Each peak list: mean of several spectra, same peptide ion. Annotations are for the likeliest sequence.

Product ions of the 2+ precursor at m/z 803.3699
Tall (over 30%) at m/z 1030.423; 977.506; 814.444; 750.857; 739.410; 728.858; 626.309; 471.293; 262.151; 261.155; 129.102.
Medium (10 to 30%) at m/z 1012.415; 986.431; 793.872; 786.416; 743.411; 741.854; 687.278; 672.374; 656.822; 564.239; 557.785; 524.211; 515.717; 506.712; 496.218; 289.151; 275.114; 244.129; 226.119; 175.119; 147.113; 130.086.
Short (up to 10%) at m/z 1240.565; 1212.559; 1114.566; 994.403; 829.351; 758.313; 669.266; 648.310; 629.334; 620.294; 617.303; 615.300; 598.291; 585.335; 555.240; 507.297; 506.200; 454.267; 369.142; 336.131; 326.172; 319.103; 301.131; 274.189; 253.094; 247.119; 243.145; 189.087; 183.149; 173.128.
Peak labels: 147.11 (y1) | 261.16 (y2) | 471.29 (y4) | 585.34 (y5) | 672.37 (y6) | 743.41 (y7) | 814.44 (y8) | 977.51 (y9) | 1114.57 (y10) | 557.79 (y10^2+) | 615.30 (y11^2+) | 189.09 (b2) | 129.10 (y1-18) | 130.09 (y1-17) | 243.15 (y2-18) | 244.13 (y2-17) | 454.27 (y4-17) | 1212.56 (y11-17) | 750.86 (y13-18^2+)
Possible identities:
#1 STM[Carbamidomethyl]DHYAASNPLNK 0.90
#2 [Carbamidomethyl]-STMDHYAASNPLNK 0.05
The fragments leave the site open.
Calculated monoisotopic mass: 1604.7253 Da
Share of listed intensity explained: 43%
Bond coverage: 11 of 13

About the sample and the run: The origin of the sample is Escherichia coli. Tandem mass spectra were obtained by HCD.